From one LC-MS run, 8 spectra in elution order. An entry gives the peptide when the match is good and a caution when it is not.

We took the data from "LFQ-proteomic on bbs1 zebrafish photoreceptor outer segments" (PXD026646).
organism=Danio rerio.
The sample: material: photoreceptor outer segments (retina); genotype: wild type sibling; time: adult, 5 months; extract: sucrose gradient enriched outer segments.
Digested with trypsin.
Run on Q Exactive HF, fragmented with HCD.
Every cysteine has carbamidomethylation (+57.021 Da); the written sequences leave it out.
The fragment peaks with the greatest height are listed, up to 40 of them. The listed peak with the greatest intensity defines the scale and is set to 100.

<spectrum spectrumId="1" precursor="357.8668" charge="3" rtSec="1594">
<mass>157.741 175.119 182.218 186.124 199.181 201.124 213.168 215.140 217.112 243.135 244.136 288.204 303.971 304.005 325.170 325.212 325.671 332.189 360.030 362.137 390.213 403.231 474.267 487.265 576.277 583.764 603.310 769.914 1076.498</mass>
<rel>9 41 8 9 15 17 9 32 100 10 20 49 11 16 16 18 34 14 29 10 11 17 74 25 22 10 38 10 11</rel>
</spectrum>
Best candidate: RSRSPPSQR as its M+1 isotope
Chance of being right: 0.85
Other candidates: none close
PTMs: none
Protein's organism: Danio rerio
Assignments: 175.119 y1 | 487.265 b4 | 244.136 b2 | 332.189 b6-H2O^2 | 390.213 y3

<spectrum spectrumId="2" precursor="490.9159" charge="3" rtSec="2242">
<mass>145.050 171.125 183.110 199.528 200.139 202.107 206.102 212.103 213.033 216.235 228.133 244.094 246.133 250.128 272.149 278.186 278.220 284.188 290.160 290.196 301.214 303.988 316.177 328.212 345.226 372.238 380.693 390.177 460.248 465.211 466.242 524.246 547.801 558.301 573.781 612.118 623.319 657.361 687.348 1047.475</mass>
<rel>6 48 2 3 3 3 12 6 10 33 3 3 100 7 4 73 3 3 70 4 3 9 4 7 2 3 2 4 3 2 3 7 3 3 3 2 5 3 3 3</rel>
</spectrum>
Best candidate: PNIVGTEHYDVAR
Chance of being right: 0.90
Other candidates: none close
PTMs: none
Protein's organism: Danio rerio
Cleavage: one end was not made by the enzyme
Assignments: 524.246 y9^2 | 212.103 b2 | 623.319 y5 | 573.781 y10^2 | 460.248 y4 | 1047.475 y9 | 687.348 y12^2 | 345.226 y3 | 380.693 y6^2

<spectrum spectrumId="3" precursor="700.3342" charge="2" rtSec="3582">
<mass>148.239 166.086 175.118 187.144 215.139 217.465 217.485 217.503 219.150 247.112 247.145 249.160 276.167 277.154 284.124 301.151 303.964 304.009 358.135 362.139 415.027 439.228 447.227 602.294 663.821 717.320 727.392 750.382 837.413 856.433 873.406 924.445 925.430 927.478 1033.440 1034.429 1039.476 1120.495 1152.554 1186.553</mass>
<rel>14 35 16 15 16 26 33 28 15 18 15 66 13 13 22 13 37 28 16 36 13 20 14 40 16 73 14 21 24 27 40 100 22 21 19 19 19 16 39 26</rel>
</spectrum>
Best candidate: VM[Oxidation]DISSGEEFLR as its M+1 isotope
Chance of being right: 0.99
Other candidates: none close
PTMs: oxidation on M2
Protein's organism: Danio rerio
Assignments: 924.445 y8 | 1152.554 y10 | 362.139 b3 | 837.413 y7 | 750.382 y6 | 247.112 b2 | 175.118 y1

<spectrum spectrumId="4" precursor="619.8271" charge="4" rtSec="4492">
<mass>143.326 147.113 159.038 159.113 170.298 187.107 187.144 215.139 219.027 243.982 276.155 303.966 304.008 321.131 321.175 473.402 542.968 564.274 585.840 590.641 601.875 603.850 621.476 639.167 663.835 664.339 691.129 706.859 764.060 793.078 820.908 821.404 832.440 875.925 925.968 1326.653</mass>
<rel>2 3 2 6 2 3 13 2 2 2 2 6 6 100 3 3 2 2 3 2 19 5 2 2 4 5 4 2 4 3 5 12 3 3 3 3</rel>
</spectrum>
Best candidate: VSGPSVVVHTSVPFGIQHLEEEK as its M+1 isotope
Chance of being right: 0.60
Other candidates: none close
Assignments: 159.113 a2 | 664.339 y11^2 isotope | 663.835 y11^2 | 1326.653 y11 | 187.107 b2 | 147.113 y1 | 875.925 y15^2 | 276.155 y2

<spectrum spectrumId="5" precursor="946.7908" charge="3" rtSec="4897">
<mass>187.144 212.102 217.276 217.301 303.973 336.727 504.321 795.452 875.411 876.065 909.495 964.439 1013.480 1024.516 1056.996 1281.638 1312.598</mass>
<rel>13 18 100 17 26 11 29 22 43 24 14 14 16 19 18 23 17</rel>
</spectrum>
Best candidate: LTPNNWSVDQCIQ[Deamidated]TGVDNPGHPFIK
Chance of being right: 0.45
Other candidates: LTPNNWSVDQ[Deamidated]CIQTGVDNPGHPFIK, 0.40
Protein's organism: Danio rerio
Assignments (best match): 875.411 y23^3 | 504.321 y4 | 1281.638 y12 | 795.452 y7 | 1024.516 y9 | 1056.996 y19^2 | 212.102 internal PN | 1312.598 y23^2 | 1013.480 y18^2 | 909.495 y8 | 187.144 a2

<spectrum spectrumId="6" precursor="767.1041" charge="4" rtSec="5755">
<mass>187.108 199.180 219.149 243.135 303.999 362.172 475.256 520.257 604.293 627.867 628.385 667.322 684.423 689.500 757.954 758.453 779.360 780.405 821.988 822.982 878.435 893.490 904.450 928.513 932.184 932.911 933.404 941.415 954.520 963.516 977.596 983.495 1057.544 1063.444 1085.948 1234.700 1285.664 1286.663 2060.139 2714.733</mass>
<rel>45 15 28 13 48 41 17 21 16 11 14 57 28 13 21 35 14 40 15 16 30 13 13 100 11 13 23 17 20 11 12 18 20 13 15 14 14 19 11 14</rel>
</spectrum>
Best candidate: QTAVDISSHHELSSMEECEIIFDMVR as its M+2 isotope
Chance of being right: 0.60
Other candidates: none close
Assignments: 667.322 y5 | 780.405 y6 | 933.404 b17-NH3^2 isotope | 520.257 y4 | 941.415 b17^2 | 1085.948 b19^2 | 893.490 y7 | 932.911 b17-NH3^2

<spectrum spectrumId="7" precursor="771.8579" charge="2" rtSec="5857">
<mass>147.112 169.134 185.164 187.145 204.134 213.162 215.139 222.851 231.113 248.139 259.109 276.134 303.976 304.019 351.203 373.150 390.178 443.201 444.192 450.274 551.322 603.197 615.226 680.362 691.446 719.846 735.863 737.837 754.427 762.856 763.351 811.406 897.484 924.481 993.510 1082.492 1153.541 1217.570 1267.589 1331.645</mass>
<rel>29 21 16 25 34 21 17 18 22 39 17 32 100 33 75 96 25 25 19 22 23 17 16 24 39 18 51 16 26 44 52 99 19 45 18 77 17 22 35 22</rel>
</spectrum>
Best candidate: QFNACIM[Oxidation]E[Dehydrated]TVFGK
Chance of being right: 0.50
Other candidates: none close
Assignments: 373.150 b3-NH3 | 1082.492 y9 | 351.203 y3 | 763.351 precursor-NH3^2 | 762.856 precursor-H2O^2 | 248.139 a2 | 1267.589 y11 | 204.134 y2 | 276.134 b2 | 147.112 y1 | 443.201 b4-H2O | 390.178 b3 | 551.322 y5 | 450.274 y4 | 444.192 b4-NH3 | 1153.541 y10 | 259.109 b2-NH3

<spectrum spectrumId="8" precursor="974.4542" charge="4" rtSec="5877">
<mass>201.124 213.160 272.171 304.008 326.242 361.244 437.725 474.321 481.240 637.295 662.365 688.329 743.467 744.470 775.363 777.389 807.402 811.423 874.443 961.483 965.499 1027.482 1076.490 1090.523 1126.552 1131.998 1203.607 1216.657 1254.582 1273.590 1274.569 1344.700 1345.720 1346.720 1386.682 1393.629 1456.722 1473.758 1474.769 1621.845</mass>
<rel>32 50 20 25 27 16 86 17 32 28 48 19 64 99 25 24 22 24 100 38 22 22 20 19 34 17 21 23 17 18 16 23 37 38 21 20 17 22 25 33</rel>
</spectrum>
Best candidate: DISELAHNFVM[Oxidation]INLEDEEEPKDEAFSPDGGYIPR as its M+2 isotope
Chance of being right: 0.90
Other candidates: none close
PTMs: oxidation on M11
Protein's organism: Danio rerio
Assignments: 874.443 y8 | 437.725 y8^2 | 662.365 y6 | 961.483 y9 | 1126.552 b10 | 481.240 y9^2 | 201.124 a2 | 637.295 b11^2 | 777.389 y7 | 1027.482 b9 | 807.402 b14^2 | 1386.682 b12 | 272.171 y2 | 1090.523 y10-H2O | 688.329 internal PKDEAF | 1273.590 b11 | 1131.998 y20-NH3^2